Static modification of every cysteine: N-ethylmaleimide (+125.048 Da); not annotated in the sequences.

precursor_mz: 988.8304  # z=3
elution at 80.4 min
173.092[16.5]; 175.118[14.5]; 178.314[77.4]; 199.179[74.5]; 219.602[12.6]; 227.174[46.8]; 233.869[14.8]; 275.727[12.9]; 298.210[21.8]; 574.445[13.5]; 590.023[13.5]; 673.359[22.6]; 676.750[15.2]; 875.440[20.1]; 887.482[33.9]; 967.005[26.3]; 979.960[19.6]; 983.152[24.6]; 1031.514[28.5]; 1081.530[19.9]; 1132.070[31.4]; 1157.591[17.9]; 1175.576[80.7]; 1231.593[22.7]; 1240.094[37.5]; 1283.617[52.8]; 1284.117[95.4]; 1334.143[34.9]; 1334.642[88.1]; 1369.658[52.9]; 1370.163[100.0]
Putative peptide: LLATSESTTESAATFSHETITIAAQLDR
Match probability: 0.90
Next best: none
Mods: none
Formula: C126H206N34O48
Mass error: -1.0 ppm
Matched intensity: 76%
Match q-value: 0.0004
Source protein: BY PROTMAP: gi|342319728|gb|EGU11675.1| Proteasome subunit alpha type [Rhodotorula glutinis ATCC 204091] (FGENESH: predicted gene_6.402, A0A0K3CCZ4)
Protein positions: 979-1006
Protein's organism: Rhodotorula toruloides
Ions assigned:
173.092[16.5] = AT internal; 175.118[14.5] = y1; 178.314[77.4] = unknown; 199.179[74.5] = a2; 219.602[12.6] = unknown; 227.174[46.8] = b2; 233.869[14.8] = unknown; 275.727[12.9] = unknown; 298.210[21.8] = b3; 574.445[13.5] = unknown; 590.023[13.5] = unknown; 673.359[22.6] = y6; 676.750[15.2] = unknown; 875.440[20.1] = unknown; 887.482[33.9] = y8; 967.005[26.3] = unknown; 979.960[19.6] = unknown; 983.152[24.6] = parent-NH3^3+; 1031.514[28.5] = unknown; 1081.530[19.9] = y20^2+; 1132.070[31.4] = y21^2+; 1157.591[17.9] = unknown; 1175.576[80.7] = y22^2+; 1231.593[22.7] = y23-NH3^2+; 1240.094[37.5] = y23^2+; 1283.617[52.8] = y24^2+; 1284.117[95.4] = y24^2+ M+1; 1334.143[34.9] = y25^2+; 1334.642[88.1] = y25^2+ M+1; 1369.658[52.9] = y26^2+; 1370.163[100.0] = y26^2+ M+1

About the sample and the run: Species listed for the study: Yarrowia lipolytica and Rhodotorula toruloides. Cryomilled cells lysed in SDS, reduced, NEM-alkylated, methanol-chloroform precipitated, UPS2 spiked, LysC/trypsin digested, medium-pH reverse-phase fractionated into 24 fractions; label-free DDA on nLC-1200 with Orbitrap Fusion Lumos, 90-min gradient. The digest was prepared with trypsin. Precursors were fragmented using HCD.